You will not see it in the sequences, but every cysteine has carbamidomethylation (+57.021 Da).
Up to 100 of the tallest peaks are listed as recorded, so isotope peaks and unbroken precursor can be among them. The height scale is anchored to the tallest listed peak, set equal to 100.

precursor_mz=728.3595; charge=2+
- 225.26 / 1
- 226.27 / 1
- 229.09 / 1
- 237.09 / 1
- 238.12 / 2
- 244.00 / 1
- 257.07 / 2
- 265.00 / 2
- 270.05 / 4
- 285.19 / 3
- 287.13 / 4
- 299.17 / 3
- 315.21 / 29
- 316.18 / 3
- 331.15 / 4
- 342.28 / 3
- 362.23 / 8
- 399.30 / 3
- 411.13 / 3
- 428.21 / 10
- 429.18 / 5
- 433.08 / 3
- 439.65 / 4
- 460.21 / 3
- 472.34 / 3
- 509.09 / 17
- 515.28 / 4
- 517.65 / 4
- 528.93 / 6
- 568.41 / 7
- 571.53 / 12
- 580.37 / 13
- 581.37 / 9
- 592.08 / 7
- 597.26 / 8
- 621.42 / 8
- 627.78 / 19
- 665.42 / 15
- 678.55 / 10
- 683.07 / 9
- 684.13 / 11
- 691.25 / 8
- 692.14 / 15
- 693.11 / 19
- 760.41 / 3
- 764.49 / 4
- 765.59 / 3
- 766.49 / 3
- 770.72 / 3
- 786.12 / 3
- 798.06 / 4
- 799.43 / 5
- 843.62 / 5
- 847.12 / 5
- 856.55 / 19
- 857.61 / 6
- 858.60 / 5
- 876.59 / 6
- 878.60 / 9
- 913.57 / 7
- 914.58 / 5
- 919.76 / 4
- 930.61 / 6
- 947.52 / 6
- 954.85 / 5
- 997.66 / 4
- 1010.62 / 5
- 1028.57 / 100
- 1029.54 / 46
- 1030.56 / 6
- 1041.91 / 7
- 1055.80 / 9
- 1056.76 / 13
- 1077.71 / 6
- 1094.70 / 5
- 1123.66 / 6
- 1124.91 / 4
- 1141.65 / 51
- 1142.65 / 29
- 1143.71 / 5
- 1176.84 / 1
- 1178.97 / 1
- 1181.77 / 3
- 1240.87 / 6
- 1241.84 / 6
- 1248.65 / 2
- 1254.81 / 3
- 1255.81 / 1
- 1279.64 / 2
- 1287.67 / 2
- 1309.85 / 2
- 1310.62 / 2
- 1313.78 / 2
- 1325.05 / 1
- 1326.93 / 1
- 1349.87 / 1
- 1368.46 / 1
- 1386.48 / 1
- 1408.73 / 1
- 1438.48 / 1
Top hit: SNIIN(+0.98)GEFAFSQK [probable]
Mods: deamidation on N5; Precursor mass error: +0.2 ppm; Bond coverage: 8 of 12
Marked peaks: 287.13 [a3], 315.21 [b3], 362.23 [y3], 428.21 [b4], 571.53 [y10^2+], 580.37 [y5], 627.78 [y11^2+], 856.55 [y7], 857.61 [y7 iso1], 876.59 [b8], 913.57 [y8], 914.58 [y8 iso1], 947.52 [b9], 1028.57 [y9], 1029.54 [y9 iso1], 1094.70 [b10], 1123.66 [y10-H2O], 1141.65 [y10], 1142.65 [y10 iso1], 1254.81 [y11], 1255.81 [y11 iso1]

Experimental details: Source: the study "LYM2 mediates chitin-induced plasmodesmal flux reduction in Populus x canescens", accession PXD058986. Species of origin: Populus tremula x Populus alba. The sample: strain: INRA 717-1B4; material: leaf; extract: chitin bead affinity pull-down, SDS-PAGE gel slice in-gel tryptic digest. The peptides result from digestion with trypsin. MS used: LTQ Orbitrap Velos. Expect fragment mass errors of up to 0.5 m/z.